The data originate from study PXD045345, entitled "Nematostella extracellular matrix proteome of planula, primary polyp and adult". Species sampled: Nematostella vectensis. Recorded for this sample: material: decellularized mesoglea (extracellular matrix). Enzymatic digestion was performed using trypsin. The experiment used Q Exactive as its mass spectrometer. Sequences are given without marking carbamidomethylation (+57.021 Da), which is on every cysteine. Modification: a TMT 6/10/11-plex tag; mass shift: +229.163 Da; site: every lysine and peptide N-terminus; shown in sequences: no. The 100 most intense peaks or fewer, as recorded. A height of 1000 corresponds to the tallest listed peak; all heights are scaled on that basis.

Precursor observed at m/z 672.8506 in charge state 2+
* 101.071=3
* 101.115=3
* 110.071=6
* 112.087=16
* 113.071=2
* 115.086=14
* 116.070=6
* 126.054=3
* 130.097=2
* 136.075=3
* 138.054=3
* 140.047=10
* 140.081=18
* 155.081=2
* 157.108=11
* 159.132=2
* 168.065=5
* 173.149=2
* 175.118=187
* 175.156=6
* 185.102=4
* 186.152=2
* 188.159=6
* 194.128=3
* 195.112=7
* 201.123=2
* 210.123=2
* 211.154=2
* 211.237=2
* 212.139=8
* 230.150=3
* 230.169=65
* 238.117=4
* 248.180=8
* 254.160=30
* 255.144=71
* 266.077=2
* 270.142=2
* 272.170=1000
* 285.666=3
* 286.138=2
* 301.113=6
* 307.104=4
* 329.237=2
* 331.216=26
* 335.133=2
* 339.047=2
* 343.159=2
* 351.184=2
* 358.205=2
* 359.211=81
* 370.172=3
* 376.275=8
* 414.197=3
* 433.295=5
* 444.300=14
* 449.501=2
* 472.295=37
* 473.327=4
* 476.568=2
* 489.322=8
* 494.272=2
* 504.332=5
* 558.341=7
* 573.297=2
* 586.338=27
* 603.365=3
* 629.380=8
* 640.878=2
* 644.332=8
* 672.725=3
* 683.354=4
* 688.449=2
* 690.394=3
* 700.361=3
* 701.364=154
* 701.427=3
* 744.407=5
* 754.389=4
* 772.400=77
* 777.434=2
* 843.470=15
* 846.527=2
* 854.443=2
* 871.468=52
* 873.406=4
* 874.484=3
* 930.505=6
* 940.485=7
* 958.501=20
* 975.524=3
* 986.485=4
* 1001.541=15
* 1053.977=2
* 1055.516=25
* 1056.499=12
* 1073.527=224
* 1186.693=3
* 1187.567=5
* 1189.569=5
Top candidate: ELNDAVSDPR
Confidence in the match: 0.99
Monoisotopic mass: 1343.6884 Da
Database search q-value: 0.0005
Organism: Nematostella vectensis
Stretches of unproven order: none
Ion assignments: Imm-R-NH3 = 112.087, y1-H2O = 157.108, y1 = 175.118, whole tag = 230.169, y2-H2O = 254.160, y2-NH3 = 255.144, y2 = 272.170, internal DAV = 286.138, internal NDA = 301.113, a1 = 331.216, internal LND = 343.159, b1 = 359.211, y3-NH3 = 370.172, internal LNDA = 414.197, a2 = 444.300, b2 = 472.295, a3 = 558.341, y5 = 573.297, b3 = 586.338, y6 = 644.332, b4-H2O = 683.354, b4 = 701.364, a5 = 744.407, b5-H2O = 754.389, b5 = 772.400, a6 = 843.470, b6-NH3 = 854.443, b6 = 871.468, y8 = 873.406, a7 = 930.505, b7-H2O = 940.485, b7 = 958.501, y9 = 986.485, b8-H2O = 1055.516, b8-NH3 = 1056.499, b8 = 1073.527